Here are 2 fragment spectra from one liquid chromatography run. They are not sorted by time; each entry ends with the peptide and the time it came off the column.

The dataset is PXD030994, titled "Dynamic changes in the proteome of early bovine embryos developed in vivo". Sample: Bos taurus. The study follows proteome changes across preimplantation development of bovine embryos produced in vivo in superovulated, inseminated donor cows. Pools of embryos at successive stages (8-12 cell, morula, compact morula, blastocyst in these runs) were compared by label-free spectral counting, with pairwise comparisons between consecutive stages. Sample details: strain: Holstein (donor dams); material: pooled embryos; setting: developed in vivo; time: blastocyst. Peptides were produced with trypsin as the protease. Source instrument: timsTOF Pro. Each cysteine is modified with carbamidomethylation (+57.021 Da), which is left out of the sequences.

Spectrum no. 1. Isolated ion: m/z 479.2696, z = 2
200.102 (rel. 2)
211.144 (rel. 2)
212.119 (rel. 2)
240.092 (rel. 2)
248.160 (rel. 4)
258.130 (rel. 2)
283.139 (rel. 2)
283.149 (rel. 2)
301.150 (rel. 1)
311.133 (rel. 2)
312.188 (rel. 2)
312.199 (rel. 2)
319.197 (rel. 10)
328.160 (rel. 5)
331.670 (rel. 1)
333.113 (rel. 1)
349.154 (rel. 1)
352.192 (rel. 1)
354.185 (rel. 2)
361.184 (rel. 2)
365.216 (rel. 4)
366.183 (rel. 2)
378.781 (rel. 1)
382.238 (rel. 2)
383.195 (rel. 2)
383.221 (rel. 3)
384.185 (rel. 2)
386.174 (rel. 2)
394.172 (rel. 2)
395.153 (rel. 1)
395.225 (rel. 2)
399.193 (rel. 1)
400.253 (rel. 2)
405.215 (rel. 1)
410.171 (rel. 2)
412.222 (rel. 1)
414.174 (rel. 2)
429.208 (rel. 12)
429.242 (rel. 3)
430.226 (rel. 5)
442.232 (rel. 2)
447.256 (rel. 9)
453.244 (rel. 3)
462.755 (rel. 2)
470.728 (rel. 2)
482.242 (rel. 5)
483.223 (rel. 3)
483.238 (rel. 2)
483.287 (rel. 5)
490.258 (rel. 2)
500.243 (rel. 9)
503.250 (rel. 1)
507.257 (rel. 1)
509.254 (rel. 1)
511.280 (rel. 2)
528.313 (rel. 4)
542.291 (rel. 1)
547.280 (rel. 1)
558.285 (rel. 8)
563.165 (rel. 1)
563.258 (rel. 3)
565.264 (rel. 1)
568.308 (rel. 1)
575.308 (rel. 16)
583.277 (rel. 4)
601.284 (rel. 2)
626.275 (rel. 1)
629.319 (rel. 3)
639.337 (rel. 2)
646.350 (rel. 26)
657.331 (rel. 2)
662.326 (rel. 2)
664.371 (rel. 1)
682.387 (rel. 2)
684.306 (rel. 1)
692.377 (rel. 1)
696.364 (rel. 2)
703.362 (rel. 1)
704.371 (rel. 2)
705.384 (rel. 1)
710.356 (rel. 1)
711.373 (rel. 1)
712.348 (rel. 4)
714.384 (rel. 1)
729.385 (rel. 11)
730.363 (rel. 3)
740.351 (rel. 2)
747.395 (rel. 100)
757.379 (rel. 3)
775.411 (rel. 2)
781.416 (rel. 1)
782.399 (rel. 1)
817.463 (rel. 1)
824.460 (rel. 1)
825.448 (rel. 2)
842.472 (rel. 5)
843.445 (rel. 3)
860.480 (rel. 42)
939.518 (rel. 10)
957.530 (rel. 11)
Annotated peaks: 248.160 is y2+, 319.197 is y3+, 447.256 is y4+, 575.308 is y5+, 646.350 is y6+, 747.395 is y7+, 860.480 is y8+, 211.144 is b2+, 312.188 is b3+, 383.221 is b4+, 511.280 is b5+, 639.337 is b6+, 429.242 is y4-H2O+, 430.226 is y4-NH3+, 558.285 is y5-NH3+, 629.319 is y6-NH3+, 729.385 is y7-H2O+, 730.363 is y7-NH3+, 842.472 is y8-H2O+, 843.445 is y8-NH3+, 365.216 is b4-H2O+, 692.377 is b7-H2O+, 483.287 is a5+, 957.530 is prec+, 200.102 is internal AQ, 283.139 is internal TAQ-H2O, 301.150 is internal TAQ, 328.160 is internal AQQ, 399.193 is internal AQQA, 429.208 is internal TAQQ
Best hit: PLTAQQATK [0.99]
Retention time: 5.0 min

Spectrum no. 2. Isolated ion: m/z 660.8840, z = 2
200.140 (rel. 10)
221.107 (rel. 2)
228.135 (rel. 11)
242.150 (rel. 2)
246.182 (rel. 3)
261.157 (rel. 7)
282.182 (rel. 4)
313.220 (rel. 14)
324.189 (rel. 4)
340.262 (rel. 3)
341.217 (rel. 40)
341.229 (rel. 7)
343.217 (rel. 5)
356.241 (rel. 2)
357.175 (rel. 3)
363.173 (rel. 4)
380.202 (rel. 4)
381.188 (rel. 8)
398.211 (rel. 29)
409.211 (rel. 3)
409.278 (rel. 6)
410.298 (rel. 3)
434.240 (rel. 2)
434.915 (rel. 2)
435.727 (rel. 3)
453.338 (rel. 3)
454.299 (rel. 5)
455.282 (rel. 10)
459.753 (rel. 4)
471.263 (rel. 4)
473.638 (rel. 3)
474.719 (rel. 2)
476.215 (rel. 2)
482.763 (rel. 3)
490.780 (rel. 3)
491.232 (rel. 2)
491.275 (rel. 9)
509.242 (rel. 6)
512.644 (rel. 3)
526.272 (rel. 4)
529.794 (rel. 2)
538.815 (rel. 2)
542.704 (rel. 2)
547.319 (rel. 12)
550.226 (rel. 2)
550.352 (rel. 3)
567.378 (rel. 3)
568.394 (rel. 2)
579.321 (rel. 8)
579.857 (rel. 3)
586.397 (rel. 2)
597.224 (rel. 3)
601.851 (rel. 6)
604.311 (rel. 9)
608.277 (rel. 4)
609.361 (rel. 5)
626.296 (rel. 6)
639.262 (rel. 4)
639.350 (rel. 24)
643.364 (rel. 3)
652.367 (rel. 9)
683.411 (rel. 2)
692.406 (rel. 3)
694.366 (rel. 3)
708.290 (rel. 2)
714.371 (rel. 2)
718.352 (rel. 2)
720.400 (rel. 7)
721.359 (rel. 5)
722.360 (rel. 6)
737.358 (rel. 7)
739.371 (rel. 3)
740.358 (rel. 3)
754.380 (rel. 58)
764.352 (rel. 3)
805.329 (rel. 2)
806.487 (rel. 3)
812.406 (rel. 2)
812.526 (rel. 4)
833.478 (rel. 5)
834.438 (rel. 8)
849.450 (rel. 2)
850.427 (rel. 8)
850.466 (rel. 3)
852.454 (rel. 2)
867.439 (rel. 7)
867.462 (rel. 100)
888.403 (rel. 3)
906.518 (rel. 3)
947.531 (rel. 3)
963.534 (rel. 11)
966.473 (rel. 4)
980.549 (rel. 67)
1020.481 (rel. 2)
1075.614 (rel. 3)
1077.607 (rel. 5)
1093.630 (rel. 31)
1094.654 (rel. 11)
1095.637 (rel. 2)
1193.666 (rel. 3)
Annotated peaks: 261.157 is y2+, 398.211 is y3+, 526.272 is y4+, 639.350 is y5+, 754.380 is y6+, 867.462 is y7+, 434.240 is y7++, 980.549 is y8+, 490.780 is y8++, 1093.630 is y9+, 547.319 is y9++, 228.135 is b2+, 341.217 is b3+, 454.299 is b4+, 567.378 is b5+, 380.202 is y3-H2O+, 381.188 is y3-NH3+, 509.242 is y4-NH3+, 737.358 is y6-NH3+, 849.450 is y7-H2O+, 850.427 is y7-NH3+, 963.534 is y8-NH3+, 1075.614 is y9-H2O+, 538.815 is y9-NH3++, 324.189 is b3-NH3+, 550.352 is b5-NH3+, 906.518 is b8-NH3+, 579.321 is b10-NH3++, 200.140 is a2+, 313.220 is a3+, 652.367 is prec-NH3++, 242.150 is internal LQ, 357.175 is internal DLQ, 453.338 is internal LLLL, 455.282 is internal LLLD
Best hit: NLLLLDLQHNK [0.99]
Retention time: 70.0 min